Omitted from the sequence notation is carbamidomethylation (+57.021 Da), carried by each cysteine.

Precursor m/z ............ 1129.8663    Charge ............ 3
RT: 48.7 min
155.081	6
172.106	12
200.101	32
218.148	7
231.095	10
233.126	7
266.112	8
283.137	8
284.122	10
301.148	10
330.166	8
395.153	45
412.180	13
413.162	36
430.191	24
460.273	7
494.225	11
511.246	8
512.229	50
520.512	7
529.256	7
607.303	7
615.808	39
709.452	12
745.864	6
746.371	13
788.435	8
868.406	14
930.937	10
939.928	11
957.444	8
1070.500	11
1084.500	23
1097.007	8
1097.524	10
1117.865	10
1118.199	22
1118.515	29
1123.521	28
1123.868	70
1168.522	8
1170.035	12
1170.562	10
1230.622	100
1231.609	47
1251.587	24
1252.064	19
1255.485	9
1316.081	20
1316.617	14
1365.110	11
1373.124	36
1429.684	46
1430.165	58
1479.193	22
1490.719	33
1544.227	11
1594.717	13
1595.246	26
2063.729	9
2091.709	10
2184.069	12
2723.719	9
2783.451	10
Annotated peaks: 218.148: y2 +AK, 460.273: y4 +EL, 788.435: y7 +AKE, 1230.622: y11, 615.808: y11^2, 1490.719: y13 +PY, 745.864: y13^2, 1251.587: y21^2, 1373.124: y23^2 +NE, 1479.193: y25^2 +VL, 200.101: b2 +QA, 301.148: b3 +T, 430.191: b4 +E, 529.256: b5 +V, 607.303: y11-NH3^2, 283.137: b3-H2O, 284.122: b3-NH3, 412.180: b4-H2O, 413.162: b4-NH3, 511.246: b5-H2O, 512.229: b5-NH3, 868.406: b8-NH3, 939.928: b16-H2O^2, 1118.515: b19-H2O^2, 172.106: a2, 1123.521: precursor-H2O^3, 1123.868: precursor-NH3^3, 231.095: int. TE, 746.371: y13^2 M+1
Ranked matches:
- QATEVLNEYFYSHLSNPYPSEEAKEELAK selected as M+1, probable, 85%
Mods: none; Monoisotopic mass: 3385.5990 Da; Cleavages seen: 11 of 28; Source protein: Pre-B-cell leukemia transcription factor 2 (PBX2, P40425); Location: 254-282; Species: Homo sapiens; Residues whose order the peaks leave open: Q1-A2, N7-E8, Y9-N16, P17-Y18, P19-E22, A23-E25, E26-L27, A28-K29

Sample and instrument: Sample source (organism): Homo sapiens. The enzyme used for digestion was trypsin. The peptide ions were fragmented by HCD.